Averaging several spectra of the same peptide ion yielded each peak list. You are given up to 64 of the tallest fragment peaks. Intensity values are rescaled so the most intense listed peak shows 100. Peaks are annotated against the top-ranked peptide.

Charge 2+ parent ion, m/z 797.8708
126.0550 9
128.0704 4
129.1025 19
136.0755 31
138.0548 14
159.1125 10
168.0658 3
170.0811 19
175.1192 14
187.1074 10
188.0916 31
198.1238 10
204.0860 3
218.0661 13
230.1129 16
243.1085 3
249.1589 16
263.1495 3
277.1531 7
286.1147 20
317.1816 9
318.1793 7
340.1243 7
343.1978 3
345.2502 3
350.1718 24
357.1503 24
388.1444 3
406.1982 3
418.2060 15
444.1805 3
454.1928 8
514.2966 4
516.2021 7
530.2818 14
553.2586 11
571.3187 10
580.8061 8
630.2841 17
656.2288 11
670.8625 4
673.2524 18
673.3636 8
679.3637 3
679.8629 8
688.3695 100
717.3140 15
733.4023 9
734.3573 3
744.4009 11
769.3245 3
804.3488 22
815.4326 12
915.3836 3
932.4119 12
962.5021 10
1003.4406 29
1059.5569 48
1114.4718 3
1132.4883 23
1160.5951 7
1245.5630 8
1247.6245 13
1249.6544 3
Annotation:
y1 175.1192
y3 418.2060
y5 630.2841
y6 717.3140
y7 804.3488
y8 932.4119
y9 1003.4406
y10 1132.4883
y11 1245.5630
b2 187.1074
b3 350.1718
y4-NH3 516.2021
y8-NH3 915.3836
y10-H2O 1114.4718
a2 159.1125
int. YIE 406.1982
imm Y 136.0755
Best candidate: SVYIEAQSSPDNER - 99%
Mods: none
Molecular formula: C66H103N19O27
Backbone bonds with an ion: 10 of 13
Taxon: Escherichia coli
Order taken from the database: S1-V2, P10-D11, N12-E13

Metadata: Sample: Escherichia coli. Frag. method: HCD.